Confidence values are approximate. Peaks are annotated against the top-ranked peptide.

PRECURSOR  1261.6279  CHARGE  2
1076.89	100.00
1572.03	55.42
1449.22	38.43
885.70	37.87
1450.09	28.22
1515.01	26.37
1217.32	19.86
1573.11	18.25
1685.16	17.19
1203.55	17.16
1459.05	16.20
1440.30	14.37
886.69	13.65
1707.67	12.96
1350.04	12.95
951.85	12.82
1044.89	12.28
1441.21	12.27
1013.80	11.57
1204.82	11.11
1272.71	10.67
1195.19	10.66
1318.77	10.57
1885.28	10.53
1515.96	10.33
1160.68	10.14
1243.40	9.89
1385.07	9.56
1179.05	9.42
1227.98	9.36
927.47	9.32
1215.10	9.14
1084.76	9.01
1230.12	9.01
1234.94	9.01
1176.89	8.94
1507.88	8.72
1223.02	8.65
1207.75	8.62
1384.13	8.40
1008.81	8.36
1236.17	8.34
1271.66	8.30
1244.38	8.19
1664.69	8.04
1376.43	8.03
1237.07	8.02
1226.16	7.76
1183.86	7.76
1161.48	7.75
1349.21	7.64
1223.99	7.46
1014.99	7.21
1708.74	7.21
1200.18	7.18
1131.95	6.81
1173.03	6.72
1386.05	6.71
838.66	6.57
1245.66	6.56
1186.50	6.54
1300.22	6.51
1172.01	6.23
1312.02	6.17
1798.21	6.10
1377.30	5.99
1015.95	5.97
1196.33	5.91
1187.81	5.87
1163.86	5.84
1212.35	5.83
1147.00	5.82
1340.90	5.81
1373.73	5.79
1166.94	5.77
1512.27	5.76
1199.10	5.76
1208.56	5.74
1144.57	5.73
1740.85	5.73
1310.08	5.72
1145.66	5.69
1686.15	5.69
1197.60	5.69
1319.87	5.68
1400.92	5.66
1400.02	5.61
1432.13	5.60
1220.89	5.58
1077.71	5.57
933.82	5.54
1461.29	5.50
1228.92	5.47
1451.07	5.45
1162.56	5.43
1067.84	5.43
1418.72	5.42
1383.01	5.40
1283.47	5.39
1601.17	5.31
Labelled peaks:
- y10, 1318.77
- y12, 1515.01
- y13, 1572.03
- y14, 1685.16
- y15, 1798.21
- y16, 1885.28
- y19^2+, 1076.89
- b8, 838.66
- b9, 951.85
- b10, 1008.81
- b12, 1204.82
- b14, 1449.22
- y11-H2O, 1400.02
- y11-NH3, 1400.92
- b9-H2O, 933.82
- b14-NH3, 1432.13
- b14 isotope, 1450.09
- y12 isotope, 1515.96
- y13 isotope, 1573.11
- y14 isotope, 1686.15
First choice: ELQPGLSLLGPVDEM(ox)FIDVYDR, 99%
Modifications: oxidation on M15
Elemental formula: C113H176N26O37S
Calculated monoisotopic mass: 2521.2410 Da
Error: +0.1 ppm
Matched intensity: 37%
Bonds covered: 8 of 21
Observed mass: 2521.241 Da
Order taken from the database: E1-Q3, P4-L6, P11-V12, D13-E14, M15-R22

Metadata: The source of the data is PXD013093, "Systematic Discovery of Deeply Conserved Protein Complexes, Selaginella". Sample organism: Selaginella moellendorffii. Sample conditions: run type: fraction series; material: green tissue; extract: native protein extract, size exclusion chromatography; fraction: SEC fraction 26. Cleavage enzyme: trypsin. Measurements were performed with Orbitrap Fusion Lumos as the instrument. Expect fragment mass errors of up to 0.5 m/z.